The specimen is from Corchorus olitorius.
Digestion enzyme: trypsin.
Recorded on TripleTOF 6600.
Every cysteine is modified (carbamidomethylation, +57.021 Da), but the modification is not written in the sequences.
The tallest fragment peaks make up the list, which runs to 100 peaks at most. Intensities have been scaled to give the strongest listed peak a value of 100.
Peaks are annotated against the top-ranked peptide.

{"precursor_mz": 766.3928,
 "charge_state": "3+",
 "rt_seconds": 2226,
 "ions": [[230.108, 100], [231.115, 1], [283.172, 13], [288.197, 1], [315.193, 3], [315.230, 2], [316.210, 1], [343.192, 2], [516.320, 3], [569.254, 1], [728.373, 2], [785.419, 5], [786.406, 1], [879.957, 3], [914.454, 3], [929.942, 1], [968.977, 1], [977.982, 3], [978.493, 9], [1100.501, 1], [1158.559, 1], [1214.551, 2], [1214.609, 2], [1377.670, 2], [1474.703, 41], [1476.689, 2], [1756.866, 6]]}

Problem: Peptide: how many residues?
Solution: 22 residues.

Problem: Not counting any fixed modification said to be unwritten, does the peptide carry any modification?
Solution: None to report.

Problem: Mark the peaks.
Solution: 288.197 = y2 +LR, 516.320 = y4 +VE, 728.373 = y6 +PD, 785.419 = y7 +G, 914.454 = y8 +E, 1100.501 = y9 +W, 1214.609 = y11 +GG, 1377.670 = y12 +Y, 1474.703 = y13 +P, 1756.866 = y16 +PGK, 977.982 = y18++ +PT, 230.108 = b3 +TAG, 343.192 = b4 +L, 968.977 = y18-H2O++, 283.172 = internal PGK, 231.115 = b3 isotope

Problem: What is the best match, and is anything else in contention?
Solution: TAGLPTPGKPYGGWEGPDVELR
Match confidence: 99%

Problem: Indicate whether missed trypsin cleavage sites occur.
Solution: Missed cleavages: none.

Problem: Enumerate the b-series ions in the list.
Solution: b3 and b4.

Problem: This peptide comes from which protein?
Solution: Non-reducing end beta-L-arabinofuranosidase-like GH127 catalytic domain-containing protein (COLO4_24842, A0A1R3I6D1), residues 56 to 77.